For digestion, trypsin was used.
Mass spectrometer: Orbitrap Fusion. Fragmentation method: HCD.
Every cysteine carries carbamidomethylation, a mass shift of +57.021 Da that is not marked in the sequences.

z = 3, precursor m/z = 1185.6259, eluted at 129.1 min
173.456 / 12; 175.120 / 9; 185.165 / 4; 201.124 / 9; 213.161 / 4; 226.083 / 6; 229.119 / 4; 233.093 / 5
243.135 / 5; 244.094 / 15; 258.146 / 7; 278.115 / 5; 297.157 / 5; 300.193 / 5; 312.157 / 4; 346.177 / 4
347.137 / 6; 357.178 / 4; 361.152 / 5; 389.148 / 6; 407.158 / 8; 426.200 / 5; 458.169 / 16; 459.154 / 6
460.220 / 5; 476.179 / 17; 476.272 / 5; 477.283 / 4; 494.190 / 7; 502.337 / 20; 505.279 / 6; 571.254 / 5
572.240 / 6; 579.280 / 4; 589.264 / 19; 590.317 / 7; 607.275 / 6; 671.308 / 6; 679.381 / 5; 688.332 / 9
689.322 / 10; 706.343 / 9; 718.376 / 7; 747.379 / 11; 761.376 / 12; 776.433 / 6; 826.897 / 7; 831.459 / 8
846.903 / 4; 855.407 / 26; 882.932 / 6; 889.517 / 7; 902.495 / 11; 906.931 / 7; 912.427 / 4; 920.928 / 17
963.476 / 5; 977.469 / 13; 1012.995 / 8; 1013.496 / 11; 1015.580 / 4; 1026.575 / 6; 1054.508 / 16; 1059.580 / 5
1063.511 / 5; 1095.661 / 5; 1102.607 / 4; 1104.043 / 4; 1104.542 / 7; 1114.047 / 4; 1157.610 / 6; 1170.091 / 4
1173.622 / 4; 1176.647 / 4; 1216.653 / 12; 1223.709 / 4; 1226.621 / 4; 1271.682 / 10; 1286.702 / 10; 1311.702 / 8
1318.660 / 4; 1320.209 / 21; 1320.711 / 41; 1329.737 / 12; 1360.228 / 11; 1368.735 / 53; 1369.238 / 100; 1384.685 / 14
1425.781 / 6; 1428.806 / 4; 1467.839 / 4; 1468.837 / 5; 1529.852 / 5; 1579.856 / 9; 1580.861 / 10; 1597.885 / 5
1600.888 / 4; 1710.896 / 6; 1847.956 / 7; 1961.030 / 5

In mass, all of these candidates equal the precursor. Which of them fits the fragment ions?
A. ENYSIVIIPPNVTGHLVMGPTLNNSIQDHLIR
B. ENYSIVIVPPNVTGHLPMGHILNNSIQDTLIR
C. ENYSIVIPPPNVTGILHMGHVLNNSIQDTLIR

C. For the b and y ions, the match counts are 8 for A, 12 for B and 17 for C.

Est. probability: 0.90
Matched peaks:
175.12 → y1
226.08 → b2-H2O
244.09 → b2
258.15 → VTG internal
300.19 → SIV internal
357.18 → IQD internal
389.15 → b3-H2O
407.16 → b3
476.18 → b4-H2O
494.19 → b4
502.34 → y4
505.28 → PPPNV internal
579.28 → a5
589.26 → b5-H2O
607.28 → b5
688.33 → b6-H2O
689.32 → b6-NH3
706.34 → b6
1059.58 → y9
1157.61 → y21-NH3++
1173.62 → y10
1271.68 → y23++
1286.70 → y11
1311.70 → y24-NH3++
1320.21 → y24++
1320.71 → y24++ iso1
1360.23 → y25-NH3++
1368.74 → y25++
1369.24 → y25++ iso1
1579.86 → y14
1580.86 → y14 iso1
1710.90 → y15
1847.96 → y16
1961.03 → y17